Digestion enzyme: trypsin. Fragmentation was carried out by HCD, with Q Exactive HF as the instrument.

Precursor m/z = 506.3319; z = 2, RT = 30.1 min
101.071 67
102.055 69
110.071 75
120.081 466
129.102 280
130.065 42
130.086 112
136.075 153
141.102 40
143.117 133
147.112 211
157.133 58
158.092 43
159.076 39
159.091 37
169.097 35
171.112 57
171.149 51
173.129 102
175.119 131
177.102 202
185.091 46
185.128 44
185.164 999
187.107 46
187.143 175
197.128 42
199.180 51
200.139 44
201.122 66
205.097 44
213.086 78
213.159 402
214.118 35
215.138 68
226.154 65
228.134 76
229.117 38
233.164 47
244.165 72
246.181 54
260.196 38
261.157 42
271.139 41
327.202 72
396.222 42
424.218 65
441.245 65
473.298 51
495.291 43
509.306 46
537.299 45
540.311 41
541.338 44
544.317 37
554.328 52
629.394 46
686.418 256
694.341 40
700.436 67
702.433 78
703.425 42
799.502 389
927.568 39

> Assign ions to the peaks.
129.10 y1-H2O | 130.09 y1-NH3 | 147.11 y1 | 185.16 a2 | 213.16 b2 | 214.12 GGV internal | 228.13 IGG internal | 246.18 y2 | 271.14 GVN internal | 327.20 VNL internal | 629.39 y6 | 686.42 y7 | 799.50 y8

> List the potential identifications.
LVIGGVNLVK
How sure: high, 99%